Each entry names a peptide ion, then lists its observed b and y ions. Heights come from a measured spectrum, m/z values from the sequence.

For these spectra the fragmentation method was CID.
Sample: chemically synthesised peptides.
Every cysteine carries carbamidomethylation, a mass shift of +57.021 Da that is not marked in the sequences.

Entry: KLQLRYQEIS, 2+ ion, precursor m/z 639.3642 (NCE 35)
1) 219.1339: 10 <y(2)>
2) 242.1863: 30 <b(2)>
3) 401.7503: 10 <b(6)++>
4) 465.7796: 80 <b(7)++>
5) 476.2351: 20 <y(4)>
6) 483.3289: 20 <b(4)>
7) 530.3009: 470 <b(8)++>
8) 575.3168: 10 <y(9)++>
9) 586.8430: 999 <b(9)++>
10) 795.3995: 60 <y(6)>
11) 802.4934: 50 <b(6)>
12) 908.4836: 90 <y(7)>
13) 930.5519: 100 <b(7)>
14) 1036.5422: 170 <y(8)>
15) 1059.5946: 70 <b(8)>
16) 1149.6262: 170 <y(9)>

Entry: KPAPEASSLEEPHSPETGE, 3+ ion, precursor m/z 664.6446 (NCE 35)
1) 205.0819: 50 <y(2)>
2) 297.1921: 20 <b(3)>
3) 297.6659: 10 <b(6)++>
4) 306.1296: 100 <y(3)>
5) 427.1880: 90 <y(8)++>
6) 441.2400: 50 <b(9)++>
7) 491.7093: 100 <y(9)++>
8) 505.7613: 130 <b(10)++>
9) 523.2875: 20 <b(5)>
10) 532.2249: 40 <y(5)>
11) 556.2305: 60 <y(10)++>
12) 570.2826: 300 <b(11)++>
13) 594.3246: 30 <b(6)>
14) 612.7726: 40 <y(11)++>
15) 619.2570: 60 <y(6)>
16) 656.2886: 170 <y(12)++>
17) 681.3566: 20 <b(7)>
18) 687.3384: 40 <b(13)++>
19) 730.8544: 90 <b(14)++>
20) 735.3232: 20 <y(14)++>
21) 756.3159: 20 <y(7)>
22) 768.3887: 50 <b(8)>
23) 779.3808: 20 <b(15)++>
24) 799.8445: 10 <y(15)++>
25) 843.9021: 849 <b(16)++>
26) 848.3708: 10 <y(16)++>
27) 853.3687: 230 <y(8)>
28) 881.4727: 60 <b(9)>
29) 883.8894: 30 <y(17)++>
30) 894.4260: 999 <b(17)++>
31) 922.9367: 869 <b(18)++>
32) 932.4158: 70 <y(18)++>
33) 982.4113: 120 <y(9)>
34) 1010.5153: 70 <b(10)>
35) 1111.4539: 60 <y(10)>
36) 1139.5579: 50 <b(11)>

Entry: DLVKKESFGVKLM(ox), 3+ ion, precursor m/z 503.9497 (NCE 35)
1) 166.0532: 30 <y(1)>
2) 228.6445: 30 <b(4)++>
3) 229.1183: 200 <b(2)>
4) 279.1373: 60 <y(2)>
5) 282.1647: 20 <y(5)++>
6) 328.1867: 40 <b(3)>
7) 355.6989: 60 <y(6)++>
8) 357.2133: 30 <b(6)++>
9) 399.2149: 20 <y(7)++>
10) 400.7292: 20 <b(7)++>
11) 407.2323: 110 <y(3)>
12) 456.2816: 30 <b(4)>
13) 463.7362: 20 <y(8)++>
14) 474.2635: 40 <b(8)++>
15) 506.3007: 20 <y(4)>
16) 527.7837: 150 <y(9)++>
17) 552.3084: 10 <b(10)++>
18) 563.3221: 539 <y(5)>
19) 584.3766: 50 <b(5)>
20) 591.8312: 360 <y(10)++>
21) 616.3559: 70 <b(11)++>
22) 641.3654: 999 <y(11)++>
23) 672.8979: 50 <b(12)++>
24) 697.9074: 20 <y(12)++>
25) 710.3906: 100 <y(6)>
26) 713.4192: 40 <b(6)>
27) 797.4226: 60 <y(7)>
28) 800.4512: 20 <b(7)>
29) 926.4652: 30 <y(8)>
30) 1054.5602: 20 <y(9)>

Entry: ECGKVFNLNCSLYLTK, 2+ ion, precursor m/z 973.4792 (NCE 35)
1) 361.2445: 154 <y(3)>
2) 475.1969: 61 <b(4)>
3) 499.7524: 31 <y(8)++>
4) 524.3079: 215 <y(4)>
5) 556.2944: 292 <y(9)++>
6) 574.2654: 123 <b(5)>
7) 637.3920: 46 <y(5)>
8) 655.2868: 31 <b(11)++>
9) 686.8501: 15 <y(11)++>
10) 711.8289: 15 <b(12)++>
11) 721.3338: 138 <b(6)>
12) 724.4240: 123 <y(6)>
13) 736.3843: 31 <y(12)++>
14) 800.4318: 184 <y(13)++>
15) 828.9425: 154 <y(14)++>
16) 835.3767: 200 <b(7)>
17) 849.9025: 46 <b(14)++>
18) 884.4546: 215 <y(7)>
19) 900.4264: 230 <b(15)++>
20) 908.9579: 415 <y(15)++>
21) 948.4608: 169 <b(8)>
22) 998.4976: 461 <y(8)>
23) 1062.5037: 61 <b(9)>
24) 1111.5817: 307 <y(9)>
25) 1222.5343: 46 <b(10)>
26) 1225.6245: 492 <y(10)>
27) 1309.5664: 15 <b(11)>
28) 1372.6930: 999 <y(11)>
29) 1422.6504: 92 <b(12)>
30) 1471.7614: 384 <y(12)>
31) 1585.7137: 92 <b(13)>
32) 1656.8778: 31 <y(14)>
33) 1698.7979: 61 <b(14)>
34) 1799.8455: 31 <b(15)>

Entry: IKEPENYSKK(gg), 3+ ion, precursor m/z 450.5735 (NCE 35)
1) 195.1290: 10 <y(2)++>
2) 234.6445: 20 <b(4)++>
3) 238.6450: 30 <y(3)++>
4) 242.1863: 110 <b(2)>
5) 261.1557: 20 <y(1)>
6) 299.1658: 70 <b(5)++>
7) 320.1767: 130 <y(4)++>
8) 356.1872: 100 <b(6)++>
9) 371.2289: 90 <b(3)>
10) 377.1981: 150 <y(5)++>
11) 389.2507: 120 <y(2)>
12) 437.7189: 330 <b(7)++>
13) 441.7194: 110 <y(6)++>
14) 468.2816: 30 <b(4)>
15) 476.2827: 589 <y(3)>
16) 481.2349: 60 <b(8)++>
17) 490.2458: 140 <y(7)++>
18) 545.2824: 410 <b(9)++>
19) 554.7671: 280 <y(8)++>
20) 597.3243: 140 <b(5)>
21) 618.8146: 999 <y(9)++>
22) 639.3461: 270 <y(4)>
23) 711.3672: 60 <b(6)>
24) 753.3890: 60 <y(5)>

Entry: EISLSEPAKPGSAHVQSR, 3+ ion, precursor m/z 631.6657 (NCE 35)
1) 243.1339: 30 <b(2)>
2) 245.1426: 20 <y(4)++>
3) 313.6721: 40 <y(5)++>
4) 330.1660: 20 <b(3)>
5) 390.2096: 40 <y(3)>
6) 469.7438: 90 <y(9)++>
7) 489.2780: 60 <y(4)>
8) 530.2820: 10 <b(5)>
9) 533.7913: 40 <y(10)++>
10) 569.3098: 20 <y(11)++>
11) 617.8362: 539 <y(12)++>
12) 626.3369: 20 <y(5)>
13) 659.3246: 20 <b(6)>
14) 682.3575: 220 <y(13)++>
15) 702.8595: 20 <b(14)++>
16) 725.8735: 939 <y(14)++>
17) 752.3937: 20 <b(15)++>
18) 782.4155: 180 <y(15)++>
19) 816.4230: 30 <b(16)++>
20) 825.9315: 999 <y(16)++>
21) 827.4146: 340 <b(8)>
22) 938.4802: 130 <y(9)>

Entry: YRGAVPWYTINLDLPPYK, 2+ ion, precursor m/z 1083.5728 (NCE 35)
1) 377.1932: 10 <b(3)>
2) 407.2289: 80 <y(3)>
3) 448.2303: 30 <b(4)>
4) 504.2816: 460 <y(4)>
5) 547.2987: 130 <b(5)>
6) 617.3657: 410 <y(5)>
7) 644.3515: 20 <b(6)>
8) 732.3926: 30 <y(6)>
9) 775.3936: 10 <b(13)++>
10) 830.4308: 40 <b(7)>
11) 831.9355: 20 <b(14)++>
12) 845.4767: 20 <y(7)>
13) 880.4620: 20 <b(15)++>
14) 959.5197: 60 <y(8)>
15) 993.4941: 80 <b(8)>
16) 1002.0411: 30 <y(17)++>
17) 1010.5200: 40 <b(17)++>
18) 1072.6038: 20 <y(9)>
19) 1094.5417: 20 <b(9)>
20) 1173.6514: 60 <y(10)>
21) 1207.6259: 60 <b(10)>
22) 1321.6688: 40 <b(11)>
23) 1336.7147: 30 <y(11)>
24) 1434.7528: 50 <b(12)>
25) 1549.7798: 999 <b(13)>
26) 1619.8468: 160 <y(13)>
27) 1662.8639: 609 <b(14)>
28) 1718.9152: 10 <y(14)>
29) 1759.9166: 10 <b(15)>
30) 1846.9738: 10 <y(16)>

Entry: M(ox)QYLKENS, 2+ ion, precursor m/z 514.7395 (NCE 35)
1) 220.0928: 60 <y(2)>
2) 276.1013: 509 <b(2)>
3) 340.6754: 10 <b(5)++>
4) 349.1354: 70 <y(3)>
5) 377.1925: 20 <y(6)++>
6) 405.1967: 40 <b(6)++>
7) 439.1646: 639 <b(3)>
8) 441.2218: 20 <y(7)++>
9) 462.2182: 899 <b(7)++>
10) 477.2303: 430 <y(4)>
11) 552.2487: 549 <b(4)>
12) 590.3144: 549 <y(5)>
13) 680.3436: 90 <b(5)>
14) 753.3777: 999 <y(6)>
15) 809.3862: 180 <b(6)>
16) 881.4363: 70 <y(7)>
17) 923.4291: 60 <b(7)>

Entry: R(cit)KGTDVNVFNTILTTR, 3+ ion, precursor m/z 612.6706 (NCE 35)
1) 276.1666: 60 <y(2)>
2) 352.7187: 10 <y(6)++>
3) 377.2143: 230 <y(3)>
4) 386.7010: 120 <b(7)++>
5) 409.7402: 30 <y(7)++>
6) 436.2352: 909 <b(8)++>
7) 483.2744: 180 <y(8)++>
8) 490.2984: 999 <y(4)>
9) 509.7694: 430 <b(9)++>
10) 532.8086: 60 <y(9)++>
11) 559.2834: 100 <b(5)>
12) 566.7909: 460 <b(10)++>
13) 589.8300: 90 <y(10)++>
14) 603.3824: 370 <y(5)>
15) 617.3148: 10 <b(11)++>
16) 639.3643: 10 <y(11)++>
17) 658.3519: 60 <b(6)>
18) 673.8568: 789 <b(12)++>
19) 704.4301: 440 <y(6)>
20) 730.3988: 260 <b(13)++>
21) 772.3948: 180 <b(7)>
22) 780.9227: 120 <b(14)++>
23) 818.4730: 400 <y(7)>
24) 831.4465: 20 <b(15)++>
25) 871.4632: 160 <b(8)>
26) 965.5414: 460 <y(8)>
27) 1018.5316: 50 <b(9)>
28) 1064.6099: 20 <y(9)>
29) 1132.5746: 10 <b(10)>

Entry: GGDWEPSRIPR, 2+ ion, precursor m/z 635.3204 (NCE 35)
1) 272.1717: 30 <y(2)>
2) 363.2245: 210 <y(6)++>
3) 385.2558: 20 <y(3)>
4) 427.7458: 10 <y(7)++>
5) 520.7855: 999 <y(8)++>
6) 545.1990: 20 <b(5)>
7) 578.2989: 40 <y(9)++>
8) 725.4417: 50 <y(6)>
9) 885.3849: 30 <b(8)>
10) 998.4690: 40 <b(9)>
11) 1095.5217: 30 <b(10)>